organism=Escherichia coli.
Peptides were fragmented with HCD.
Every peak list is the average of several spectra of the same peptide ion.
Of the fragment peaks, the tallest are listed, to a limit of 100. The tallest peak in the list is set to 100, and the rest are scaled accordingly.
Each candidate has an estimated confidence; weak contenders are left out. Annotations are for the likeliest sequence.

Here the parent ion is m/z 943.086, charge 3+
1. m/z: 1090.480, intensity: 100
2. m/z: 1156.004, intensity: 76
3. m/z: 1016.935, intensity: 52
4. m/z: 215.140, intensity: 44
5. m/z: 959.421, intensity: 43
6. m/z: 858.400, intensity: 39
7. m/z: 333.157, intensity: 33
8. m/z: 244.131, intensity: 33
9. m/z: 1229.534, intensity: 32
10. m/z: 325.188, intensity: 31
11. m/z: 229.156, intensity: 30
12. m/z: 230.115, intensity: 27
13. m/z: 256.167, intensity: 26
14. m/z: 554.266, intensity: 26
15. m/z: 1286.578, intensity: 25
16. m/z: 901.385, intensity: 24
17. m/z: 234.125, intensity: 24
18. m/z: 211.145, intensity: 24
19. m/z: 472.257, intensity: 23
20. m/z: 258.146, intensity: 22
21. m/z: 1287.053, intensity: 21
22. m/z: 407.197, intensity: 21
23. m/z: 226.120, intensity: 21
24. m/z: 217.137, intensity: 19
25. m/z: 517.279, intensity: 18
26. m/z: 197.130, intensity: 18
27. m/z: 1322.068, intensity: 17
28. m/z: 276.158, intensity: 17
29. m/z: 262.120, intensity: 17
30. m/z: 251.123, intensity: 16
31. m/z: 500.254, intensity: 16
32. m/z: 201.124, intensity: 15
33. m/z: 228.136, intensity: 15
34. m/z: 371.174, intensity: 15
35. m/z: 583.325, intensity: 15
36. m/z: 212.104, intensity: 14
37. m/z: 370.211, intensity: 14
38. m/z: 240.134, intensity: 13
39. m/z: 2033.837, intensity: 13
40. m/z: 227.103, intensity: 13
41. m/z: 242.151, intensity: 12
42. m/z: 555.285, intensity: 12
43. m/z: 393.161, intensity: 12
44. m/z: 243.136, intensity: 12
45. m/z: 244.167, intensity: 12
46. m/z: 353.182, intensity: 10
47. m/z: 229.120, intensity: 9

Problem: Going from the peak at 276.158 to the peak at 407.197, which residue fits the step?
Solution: A difference of 131.039 is observed; it matches methionine (M), residue mass 131.040.

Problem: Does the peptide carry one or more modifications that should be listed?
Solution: No.

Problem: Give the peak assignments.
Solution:
y2 +EK: 276.158
y3 +M: 407.197
y4 +F: 554.266
y7 +MSE: 901.385
y14++: 858.400
y16++ +SD: 959.421
y17++ +D: 1016.935
y18++ +F: 1090.480
y19++ +M: 1156.004
y20++ +F: 1229.534
y22++ +AN: 1322.068
b3 +ALA: 256.167
b4 +N: 370.211
b5 +F: 517.279
y2-H2O: 258.146
y5-H2O++: 333.157
b4-NH3: 353.182
b5-NH3: 500.254
internal ID-CO: 201.124
internal ID: 229.120
internal NF-CO: 234.125
internal NF: 262.120
internal NFM: 393.161

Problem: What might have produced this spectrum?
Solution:
  ALANFMFDSDEAMVRIDMSEFMEK, probability 99%

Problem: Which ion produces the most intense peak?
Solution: m/z 1090.480 is y18++: the last 18 residues (FDSDEAMVRIDMSEFMEK), charge 2+.

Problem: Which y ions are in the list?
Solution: y2, y3, y4, y7, y14, y16, y17, y18, y19, y20 and y22.

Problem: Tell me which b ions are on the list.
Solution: b3, b4 and b5.

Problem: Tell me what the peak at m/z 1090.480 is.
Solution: m/z 1090.480, ion y18++, the last 18 residues (FDSDEAMVRIDMSEFMEK), charge 2+.